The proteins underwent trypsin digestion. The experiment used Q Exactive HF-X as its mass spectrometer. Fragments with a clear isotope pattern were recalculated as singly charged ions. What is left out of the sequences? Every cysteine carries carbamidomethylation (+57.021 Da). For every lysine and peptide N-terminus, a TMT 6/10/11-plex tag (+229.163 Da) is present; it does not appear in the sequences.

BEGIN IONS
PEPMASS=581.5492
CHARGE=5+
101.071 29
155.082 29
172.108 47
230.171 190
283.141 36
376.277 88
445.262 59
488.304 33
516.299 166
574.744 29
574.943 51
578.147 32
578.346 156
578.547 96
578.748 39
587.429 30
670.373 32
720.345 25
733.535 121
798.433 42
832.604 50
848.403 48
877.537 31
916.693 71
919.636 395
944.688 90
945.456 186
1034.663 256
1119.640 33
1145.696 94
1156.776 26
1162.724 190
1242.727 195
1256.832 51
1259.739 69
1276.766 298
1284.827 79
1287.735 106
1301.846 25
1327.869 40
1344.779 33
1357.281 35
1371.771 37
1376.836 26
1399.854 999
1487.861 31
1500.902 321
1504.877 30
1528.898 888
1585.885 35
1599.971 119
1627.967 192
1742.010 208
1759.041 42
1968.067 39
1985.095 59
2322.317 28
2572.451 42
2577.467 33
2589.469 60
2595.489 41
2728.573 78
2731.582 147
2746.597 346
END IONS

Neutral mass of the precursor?
The value is 2902.710 Da, the product of (m/z − 1.00728) and 5.

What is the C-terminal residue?
Lysine, i.e. K.

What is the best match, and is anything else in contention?
KKPNEDEVNQDSVKK (confident, 99%)

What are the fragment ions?
376.277 (y(1) +K); 733.535 (y(2) +K); 832.604 (y(3) +V); 919.636 (y(4) +S); 1034.663 (y(5) +D); 1162.724 (y(6) +Q); 1276.766 (y(7) +N); 1504.877 (y(9) +EV); 587.429 (b(1) +K); 944.688 (b(2) +K); 1284.827 (b(5) +PNE); 1399.854 (b(6) +D); 1528.898 (b(7) +E); 1627.967 (b(8) +V); 1742.010 (b(9) +N); 1985.095 (b(11) +QD); 1145.696 (y(6)-17); 1259.739 (y(7)-17); 1487.861 (y(9)-17); 1968.067 (b(11)-17); 916.693 (a(2)); 1256.832 (a(5)); 1500.902 (a(7)); 1599.971 (a(8)); 578.147 (prec-17(5+)); 101.071 (immonium Q); 230.171 (cleaved tag)

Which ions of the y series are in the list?
y1, y2, y3, y4, y5, y6, y7 and y9.

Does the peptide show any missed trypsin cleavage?
2 altogether: after K1 and K14.